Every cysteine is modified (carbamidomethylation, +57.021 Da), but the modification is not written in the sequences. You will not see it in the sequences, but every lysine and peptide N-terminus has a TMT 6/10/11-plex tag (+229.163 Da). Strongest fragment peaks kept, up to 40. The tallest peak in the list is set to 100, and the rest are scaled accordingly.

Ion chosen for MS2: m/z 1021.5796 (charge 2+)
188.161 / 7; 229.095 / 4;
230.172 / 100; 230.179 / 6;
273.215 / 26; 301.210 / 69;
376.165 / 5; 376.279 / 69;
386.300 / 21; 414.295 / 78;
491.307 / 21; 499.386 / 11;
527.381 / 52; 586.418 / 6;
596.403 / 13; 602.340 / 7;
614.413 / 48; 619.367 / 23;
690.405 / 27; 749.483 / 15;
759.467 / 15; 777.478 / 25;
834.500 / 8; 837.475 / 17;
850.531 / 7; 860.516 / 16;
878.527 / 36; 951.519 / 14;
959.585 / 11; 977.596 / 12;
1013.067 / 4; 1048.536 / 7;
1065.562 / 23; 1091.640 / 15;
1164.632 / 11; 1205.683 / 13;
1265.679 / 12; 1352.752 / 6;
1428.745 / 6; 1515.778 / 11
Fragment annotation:
* 376.279 = y1+
* 491.307 = y2+
* 619.367 = y3+
* 690.405 = y4+
* 837.475 = y5+
* 951.519 = y6+
* 1065.562 = y7+
* 1164.632 = y8+
* 1265.679 = y9+
* 1428.745 = y10+
* 1515.778 = y11+
* 301.210 = b1+
* 414.295 = b2+
* 527.381 = b3+
* 614.413 = b4+
* 777.478 = b5+
* 878.527 = b6+
* 977.596 = b7+
* 1091.640 = b8+
* 1205.683 = b9+
* 1352.752 = b10+
* 602.340 = y3-NH3+
* 1048.536 = y7-NH3+
* 596.403 = b4-H2O+
* 759.467 = b5-H2O+
* 860.516 = b6-H2O+
* 959.585 = b7-H2O+
* 273.215 = a1+
* 386.300 = a2+
* 499.386 = a3+
* 586.418 = a4+
* 749.483 = a5+
* 850.531 = a6+
* 1013.067 = prec-NH3++
* 229.095 = internal-NN
* 376.165 = internal-NNF
* 230.172 = cleaved tag
Sequences that fit:
1. ALLSYTVNNFAQDK [near certain, 99%]
Modifications: only the fixed ones
Elemental formula: C87[13C]8H150N20[15N]2O27
Theoretical neutral mass: 2041.1250 Da
Mass error: +9.6 ppm
Matched intensity: 98%
Bonds covered: 13 of 13
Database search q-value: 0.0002
Protein: Peptidoglycan-binding LysM (Dhaf_2273, B8FSU3)
Protein positions: 221-234
Neutral mass: 2041.145 Da
Stretches of unproven order: none

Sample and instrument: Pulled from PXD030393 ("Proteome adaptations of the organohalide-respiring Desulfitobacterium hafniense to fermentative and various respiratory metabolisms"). Sample origin: Desulfitobacterium hafniense DCB-2. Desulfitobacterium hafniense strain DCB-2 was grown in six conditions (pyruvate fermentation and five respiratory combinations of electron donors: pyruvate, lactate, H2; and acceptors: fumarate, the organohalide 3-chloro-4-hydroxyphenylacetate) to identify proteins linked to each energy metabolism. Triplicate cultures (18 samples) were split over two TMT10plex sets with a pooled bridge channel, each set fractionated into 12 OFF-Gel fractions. Conditions of this sample: strain: DCB-2; material: cells; extract: OFF-Gel peptide fraction; fraction: 07. Digest: trypsin. Instrument and fragmentation method: Orbitrap Fusion Lumos, HCD.